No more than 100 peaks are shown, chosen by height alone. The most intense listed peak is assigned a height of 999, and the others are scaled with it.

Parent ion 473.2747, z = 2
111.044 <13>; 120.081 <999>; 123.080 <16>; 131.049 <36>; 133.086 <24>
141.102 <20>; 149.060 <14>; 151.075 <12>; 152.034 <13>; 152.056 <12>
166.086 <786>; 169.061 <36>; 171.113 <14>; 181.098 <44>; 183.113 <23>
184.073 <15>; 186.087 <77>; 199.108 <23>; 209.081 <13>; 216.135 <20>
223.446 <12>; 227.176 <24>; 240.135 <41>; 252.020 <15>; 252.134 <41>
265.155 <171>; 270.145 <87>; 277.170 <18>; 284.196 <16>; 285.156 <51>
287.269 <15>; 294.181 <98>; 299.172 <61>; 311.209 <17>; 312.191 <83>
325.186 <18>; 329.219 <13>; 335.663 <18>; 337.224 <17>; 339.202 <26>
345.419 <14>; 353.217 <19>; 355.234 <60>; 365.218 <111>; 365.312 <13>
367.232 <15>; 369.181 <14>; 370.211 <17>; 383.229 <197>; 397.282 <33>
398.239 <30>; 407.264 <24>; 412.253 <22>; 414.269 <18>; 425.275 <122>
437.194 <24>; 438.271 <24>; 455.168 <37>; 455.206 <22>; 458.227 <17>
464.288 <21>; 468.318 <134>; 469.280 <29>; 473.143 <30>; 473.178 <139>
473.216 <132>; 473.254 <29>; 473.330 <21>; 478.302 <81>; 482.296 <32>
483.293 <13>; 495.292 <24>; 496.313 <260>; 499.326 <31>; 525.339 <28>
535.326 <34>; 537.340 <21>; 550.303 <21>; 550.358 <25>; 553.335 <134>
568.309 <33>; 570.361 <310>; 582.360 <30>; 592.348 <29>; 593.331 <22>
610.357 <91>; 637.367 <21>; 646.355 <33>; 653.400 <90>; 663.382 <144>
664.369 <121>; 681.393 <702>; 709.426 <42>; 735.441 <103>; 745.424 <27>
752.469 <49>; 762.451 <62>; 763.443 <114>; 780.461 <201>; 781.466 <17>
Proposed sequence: APTLLGQVF (very strong)
Elemental formula: C45H72N10O12
Calculated mass: 944.5331 Da
Mass error: +1.8 ppm
From protein: Rho guanine nucleotide exchange factor 40 (ARHGEF40, Q8TER5)
Position in protein: 25-33
Taxon: Homo sapiens
Precursor neutral mass: 944.535 Da
Stretches of unproven order: A1-T3
Ion assignments: 120.08 = imm(F); 141.10 = a2; 166.09 = y1; 171.11 = LG internal; 181.10 = PT-18 internal; 186.09 = GQ internal; 199.11 = PT internal; 227.18 = LL internal; 252.13 = b3-18; 265.16 = y2; 270.15 = b3; 284.20 = LLG internal; 285.16 = GQV internal; 294.18 = PTL-18 internal; 299.17 = LGQ internal; 312.19 = PTL internal; 355.23 = a4; 365.22 = b4-18; 383.23 = b4; 398.24 = LGQV internal; 412.25 = LLGQ internal; 425.28 = PTLL internal; 468.32 = a5; 478.30 = b5-18; 482.30 = PTLLG internal; 496.31 = b5; 525.34 = a6; 535.33 = b6-18; 553.34 = b6; 610.36 = PTLLGQ internal; 653.40 = a7; 663.38 = b7-18; 664.37 = b7-17; 681.39 = b7; 752.47 = a8; 762.45 = b8-18; 763.44 = b8-17; 780.46 = b8; 781.47 = b8 13C

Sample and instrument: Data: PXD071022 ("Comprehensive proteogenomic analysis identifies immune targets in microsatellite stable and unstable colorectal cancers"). Sample species: Homo sapiens. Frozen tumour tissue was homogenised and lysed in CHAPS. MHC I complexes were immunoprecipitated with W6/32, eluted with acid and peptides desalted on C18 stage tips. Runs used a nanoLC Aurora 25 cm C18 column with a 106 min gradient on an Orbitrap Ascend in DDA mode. Experimental condition: material: primary tumor tissue (colon); clinical group: gastrointestinal stromal tumor; extract: HLA class I peptides (W6/32 immunoprecipitation). Sample preparation did not include digestion with a protease. The instrument was Orbitrap Ascend.